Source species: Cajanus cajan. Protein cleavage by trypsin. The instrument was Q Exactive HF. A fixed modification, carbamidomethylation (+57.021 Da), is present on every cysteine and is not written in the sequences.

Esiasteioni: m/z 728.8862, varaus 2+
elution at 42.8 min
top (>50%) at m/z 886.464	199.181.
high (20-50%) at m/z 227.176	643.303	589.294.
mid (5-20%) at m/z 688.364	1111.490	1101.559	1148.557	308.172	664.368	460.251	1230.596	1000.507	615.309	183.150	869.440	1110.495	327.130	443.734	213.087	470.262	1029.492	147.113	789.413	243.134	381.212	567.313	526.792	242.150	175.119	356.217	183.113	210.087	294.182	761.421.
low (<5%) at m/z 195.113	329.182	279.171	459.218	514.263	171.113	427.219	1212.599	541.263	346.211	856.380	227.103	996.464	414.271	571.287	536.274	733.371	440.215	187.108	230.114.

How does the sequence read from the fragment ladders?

The neutral mass calculated from the precursor m/z 728.8862 and charge 2+ is 1455.758 Da.

y ladder from the C-terminus, baseline water + proton = 19.018:
y1 147.113: +128.095 = K
y3 346.211: +199.098 = perhaps A + Q (order unknown)
y4 460.251: +114.040 = N
y5 589.294: +129.043 = E
y6 688.364: +99.070 = V
y7 789.413: +101.049 = T
y8 886.464: +97.051 = P
y9 1000.507: +114.043 = N
y10 1101.559: +101.052 = T
y11 1230.596: +129.037 = E
Remaining mass between the last y ion and MH+: 226.17 = a gap consistent with L/I + L/I

Stepping through the b ions from the N-terminus, beginning from a proton (1.007):
b2 227.176: +226.169 = a gap consistent with L/I + L/I
b3 356.217: +129.041 = E

So far the sequence reads [226.169]ETNPTVEN[199.098]K, with masses in place of the unread parts.

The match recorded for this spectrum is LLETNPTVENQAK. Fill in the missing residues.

LL weighs 226.168, for the gap of 226.169.
QA weighs 199.096, for the gap of 199.098.
The peptide's calculated mass is 1455.757 Da.

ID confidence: high
Peak assignments: 147.113 (y1) | 199.181 (a2) | 227.176 (b2) | 243.134 (internal-LE) | 329.182 (y3-NH3) | 346.211 (y3) | 356.217 (b3) | 427.219 (internal-PTVE) | 443.734 (y8 2+) | 460.251 (y4) | 541.263 (internal-PTVEN) | 571.287 (y5-H2O) | 589.294 (y5) | 688.364 (y6) | 789.413 (y7) | 869.440 (y8-NH3) | 886.464 (y8) | 1000.507 (y9) | 1101.559 (y10) | 1230.596 (y11)